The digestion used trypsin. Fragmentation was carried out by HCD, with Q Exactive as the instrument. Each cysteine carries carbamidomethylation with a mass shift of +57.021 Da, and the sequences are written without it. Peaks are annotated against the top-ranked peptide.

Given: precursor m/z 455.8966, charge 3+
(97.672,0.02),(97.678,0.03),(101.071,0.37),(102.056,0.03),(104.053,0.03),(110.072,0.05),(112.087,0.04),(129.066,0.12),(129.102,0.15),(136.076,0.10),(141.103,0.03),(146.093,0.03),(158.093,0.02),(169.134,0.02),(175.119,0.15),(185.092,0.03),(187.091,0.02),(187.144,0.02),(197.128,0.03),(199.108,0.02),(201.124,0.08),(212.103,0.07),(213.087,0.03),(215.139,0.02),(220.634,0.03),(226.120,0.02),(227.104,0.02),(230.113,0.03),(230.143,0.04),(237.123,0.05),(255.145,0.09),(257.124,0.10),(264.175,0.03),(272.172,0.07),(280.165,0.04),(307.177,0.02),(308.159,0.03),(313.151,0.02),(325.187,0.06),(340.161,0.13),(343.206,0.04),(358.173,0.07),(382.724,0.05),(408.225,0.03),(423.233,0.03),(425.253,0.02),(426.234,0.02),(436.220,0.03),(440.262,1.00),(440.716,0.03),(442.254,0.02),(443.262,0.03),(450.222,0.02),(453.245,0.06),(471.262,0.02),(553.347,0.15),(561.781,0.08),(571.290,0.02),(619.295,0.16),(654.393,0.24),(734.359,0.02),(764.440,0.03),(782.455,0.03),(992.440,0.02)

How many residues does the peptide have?
It has 10 residues.

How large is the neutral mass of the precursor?
That works out to 1364.668 Da: (m/z − 1.00728) × 3.

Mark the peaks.
101.071 -> imm(Q); 102.056 -> imm(E); 112.087 -> imm(R-NH3); 136.076 -> imm(Y); 158.093 -> y1-NH3; 175.119 -> y1; 226.120 -> b2-H2O; 227.104 -> b2-NH3; 230.143 -> y3(2+); 440.716 -> y6(2+); 442.254 -> y3-NH3; 450.222 -> prec-NH3(3+); 561.781 -> y8(2+); 571.290 -> y4-NH3; 619.295 -> y9(2+); 734.359 -> y5-NH3; 992.440 -> y7-NH3

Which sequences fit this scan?
KDLEEYEQRR
Est. probability: 0.99

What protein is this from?
Uncharacterized protein (LtaPh_3654300, A0A640KW84, Leishmania tarentolae), residues 331 to 340.

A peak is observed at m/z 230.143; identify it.
The peak at m/z 230.143 comes from y3(2+), that is, the last 3 residues (QRR), charge 2+.

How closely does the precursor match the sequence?
Error in ppm: -0.3 (calculated m/z 455.8968).

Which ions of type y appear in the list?
y1, y3, y6, y8 and y9.